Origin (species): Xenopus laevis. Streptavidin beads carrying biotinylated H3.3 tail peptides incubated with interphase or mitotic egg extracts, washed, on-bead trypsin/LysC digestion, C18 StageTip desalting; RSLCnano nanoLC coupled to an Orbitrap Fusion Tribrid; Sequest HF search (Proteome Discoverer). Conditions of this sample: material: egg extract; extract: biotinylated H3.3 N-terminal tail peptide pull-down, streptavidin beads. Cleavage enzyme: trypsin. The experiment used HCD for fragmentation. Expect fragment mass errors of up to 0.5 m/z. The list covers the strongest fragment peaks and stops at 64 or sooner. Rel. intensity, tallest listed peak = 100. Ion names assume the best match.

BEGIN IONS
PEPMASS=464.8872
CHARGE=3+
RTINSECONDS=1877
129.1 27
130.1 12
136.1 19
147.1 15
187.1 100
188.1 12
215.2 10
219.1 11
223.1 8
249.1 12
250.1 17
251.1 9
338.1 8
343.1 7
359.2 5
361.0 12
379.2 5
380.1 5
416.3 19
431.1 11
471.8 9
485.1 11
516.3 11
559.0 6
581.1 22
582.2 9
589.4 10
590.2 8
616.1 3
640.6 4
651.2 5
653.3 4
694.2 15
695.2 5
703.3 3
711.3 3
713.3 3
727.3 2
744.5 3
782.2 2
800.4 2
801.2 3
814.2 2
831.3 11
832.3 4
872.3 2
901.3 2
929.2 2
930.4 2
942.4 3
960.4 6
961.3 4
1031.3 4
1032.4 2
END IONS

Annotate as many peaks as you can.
{"y1 +K": 147.1, "y2 +C": 250.1, "y3 +E": 379.2, "y5 +SD": 581.1, "y6 +I": 694.2, "y7 +H": 831.3, "y7++": 416.3, "y8 +E": 960.4, "y9 +A": 1031.3, "y9++": 516.3, "b2 +TI": 215.2, "y1-H2O": 129.1, "y3-H2O": 361.0, "y8-H2O": 942.4, "y8-H2O++": 471.8, "a2": 187.1, "y5 isotope": 582.2, "y6 isotope": 695.2, "y7 isotope": 832.3, "y8 isotope": 961.3, "y9 isotope": 1032.4}

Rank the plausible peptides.
TIFAEHISDECK, 99%

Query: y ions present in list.
y1, y2, y3, y5, y6, y7, y8 and y9.

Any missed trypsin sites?
It has none.